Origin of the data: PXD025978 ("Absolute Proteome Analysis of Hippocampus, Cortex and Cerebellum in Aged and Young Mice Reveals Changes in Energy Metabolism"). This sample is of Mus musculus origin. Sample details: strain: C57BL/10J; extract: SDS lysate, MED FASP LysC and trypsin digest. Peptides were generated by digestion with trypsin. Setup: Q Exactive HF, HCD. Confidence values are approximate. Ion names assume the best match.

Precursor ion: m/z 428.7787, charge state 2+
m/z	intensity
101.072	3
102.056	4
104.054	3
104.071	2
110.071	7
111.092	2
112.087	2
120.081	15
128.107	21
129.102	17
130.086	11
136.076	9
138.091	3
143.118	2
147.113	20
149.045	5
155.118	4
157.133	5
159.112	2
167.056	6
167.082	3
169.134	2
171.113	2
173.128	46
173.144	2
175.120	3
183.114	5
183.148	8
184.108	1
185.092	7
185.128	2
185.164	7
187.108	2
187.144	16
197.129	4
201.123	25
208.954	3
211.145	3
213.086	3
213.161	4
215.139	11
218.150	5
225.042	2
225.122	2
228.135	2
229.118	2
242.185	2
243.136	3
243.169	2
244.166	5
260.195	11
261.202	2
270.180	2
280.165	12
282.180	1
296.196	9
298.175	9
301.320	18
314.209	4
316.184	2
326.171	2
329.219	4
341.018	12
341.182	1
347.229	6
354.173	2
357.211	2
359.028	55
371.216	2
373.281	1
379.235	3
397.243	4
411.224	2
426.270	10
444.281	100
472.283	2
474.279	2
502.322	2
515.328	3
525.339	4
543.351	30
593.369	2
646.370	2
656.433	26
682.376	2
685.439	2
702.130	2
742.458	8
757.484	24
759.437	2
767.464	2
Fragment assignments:
mz,ion
147.11,y1
260.20,y2
347.23,y3
444.28,y4
543.35,y5
656.43,y6
757.48,y7
201.12,b2
314.21,b3
129.10,y1-18
130.09,y1-17
242.19,y2-18
243.17,y2-17
329.22,y3-18
426.27,y4-18
525.34,y5-18
183.11,b2-18
296.20,b3-18
173.13,a2
167.08,int(PS-18)
169.13,int(VP-28)
185.09,int(PS)
185.16,int(IV-28)
187.14,int(TI-28)
197.13,int(VP)
213.16,int(IV)
215.14,int(TI)
280.17,int(PSI-18)
298.18,int(PSI)
397.24,int(IVPS)
Hits:
  VTIVPSIK: confident
Calculated monoisotopic mass: 855.5430 Da | Explained intensity: 61% | Bond coverage: 7 of 7 | Protein match: SID1 transmembrane family member 1 (Sidt1, Q6AXF6) | Protein positions: 295-302 | Order not shown by the fragments: none